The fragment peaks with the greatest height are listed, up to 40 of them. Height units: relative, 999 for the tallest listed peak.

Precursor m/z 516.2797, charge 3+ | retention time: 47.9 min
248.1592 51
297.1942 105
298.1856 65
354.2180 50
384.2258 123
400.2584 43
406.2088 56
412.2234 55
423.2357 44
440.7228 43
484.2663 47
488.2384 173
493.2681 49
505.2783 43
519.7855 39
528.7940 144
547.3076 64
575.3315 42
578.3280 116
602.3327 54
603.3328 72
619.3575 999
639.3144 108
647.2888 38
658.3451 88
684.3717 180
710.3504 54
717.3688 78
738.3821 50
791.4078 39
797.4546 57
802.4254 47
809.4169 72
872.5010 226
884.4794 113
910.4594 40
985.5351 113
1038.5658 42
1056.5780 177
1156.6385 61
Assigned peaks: [(248.1592, "y2"), (547.3076, "y5"), (684.3717, "y6"), (797.4546, "y7"), (884.4794, "y8"), (985.5351, "y9"), (493.2681, "y9++"), (1056.5780, "y10"), (528.7940, "y10++"), (578.3280, "y11++"), (717.3688, "y13++"), (400.2584, "y4-H2O"), (484.2663, "y9-H2O++"), (1038.5658, "y10-H2O"), (519.7855, "y10-H2O++")]
Interpretation: LDYVATSIHEAVTK (0.99)
PTMs: none | Molecular formula: C69H111N17O23 | Calculated monoisotopic mass: 1545.8039 Da | Error: +8.7 ppm | Intensity explained: 32% | From protein: Aspartate aminotransferase, cytoplasmic (GOT1, P17174) | Residues: 398-411 | Organism: Homo sapiens | Peptide ends: one end was not made by the enzyme

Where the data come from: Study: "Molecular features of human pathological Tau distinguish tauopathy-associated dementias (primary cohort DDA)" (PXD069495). organism=Homo sapiens. The sample: material: cerebral cortex; clinical group: chronic traumatic encephalopathy; extract: sarkosyl-insoluble fraction. enzyme=trypsin. The instrument used was timsTOF Pro.